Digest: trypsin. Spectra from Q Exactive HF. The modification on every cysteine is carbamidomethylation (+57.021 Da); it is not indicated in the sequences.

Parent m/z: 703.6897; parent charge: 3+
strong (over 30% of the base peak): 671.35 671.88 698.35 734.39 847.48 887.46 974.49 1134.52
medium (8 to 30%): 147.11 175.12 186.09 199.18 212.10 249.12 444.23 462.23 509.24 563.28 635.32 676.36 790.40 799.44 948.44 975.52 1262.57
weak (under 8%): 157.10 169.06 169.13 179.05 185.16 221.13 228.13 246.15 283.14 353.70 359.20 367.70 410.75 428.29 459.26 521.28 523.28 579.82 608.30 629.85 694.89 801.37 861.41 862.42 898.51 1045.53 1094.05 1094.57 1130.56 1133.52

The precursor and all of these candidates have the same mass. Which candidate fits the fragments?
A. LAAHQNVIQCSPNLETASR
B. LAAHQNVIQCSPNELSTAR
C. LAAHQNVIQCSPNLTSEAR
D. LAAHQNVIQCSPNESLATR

C, namely LAAHQNVIQCSPNLTSEAR.

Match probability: 0.99
Fragment matches: 175.12 [y1], 246.15 [y2], 462.23 [y4], 563.28 [y5], 676.36 [y6], 790.40 [y7], 887.46 [y8], 444.23 [y8^2+], 974.49 [y9], 1134.52 [y10], 1262.57 [y11], 521.28 [b5], 635.32 [b6], 734.39 [b7], 367.70 [b7^2+], 847.48 [b8], 212.10 [int PN], 228.13 [int NL]
Further peaks fit a co-eluting peptide: TFIM(ox)VKPDGVQR/2 at m/z 703.88, with 249.12 [b2], 459.26 [y4], 509.24 [b4], 608.30 [b5], 671.35 [y6], 799.44 [y7], 898.51 [y8]